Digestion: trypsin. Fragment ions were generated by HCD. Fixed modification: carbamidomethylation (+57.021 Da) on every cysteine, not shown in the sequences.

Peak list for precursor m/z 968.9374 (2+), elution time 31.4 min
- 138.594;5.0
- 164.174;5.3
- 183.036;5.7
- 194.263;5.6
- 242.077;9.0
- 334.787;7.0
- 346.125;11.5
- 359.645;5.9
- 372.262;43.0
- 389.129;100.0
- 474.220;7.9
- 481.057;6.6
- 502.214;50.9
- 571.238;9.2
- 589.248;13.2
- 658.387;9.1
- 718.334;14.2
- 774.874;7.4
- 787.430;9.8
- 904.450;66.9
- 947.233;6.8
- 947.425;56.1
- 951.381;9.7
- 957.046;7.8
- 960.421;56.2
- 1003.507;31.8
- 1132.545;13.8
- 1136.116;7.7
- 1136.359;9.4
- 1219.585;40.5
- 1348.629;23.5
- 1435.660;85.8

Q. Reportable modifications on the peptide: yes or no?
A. Modified: yes (carbamylation on the N-terminus).

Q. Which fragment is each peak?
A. 372.262 (y3) | 658.387 (y6) | 787.430 (y7) | 1003.507 (y9) | 1132.545 (y10) | 1219.585 (y11) | 1348.629 (y12) | 1435.660 (y13) | 718.334 (y13++) | 774.874 (y14++) | 389.129 (b3) | 502.214 (b4) | 589.248 (b5) | 242.077 (b2-H2O) | 571.238 (b5-H2O) | 474.220 (a4) | 960.421 (prec-NH3++) | 346.125 (int(ESE))

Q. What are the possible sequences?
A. (carb)-SEEISESESEETNAPKK
Est. probability: 99%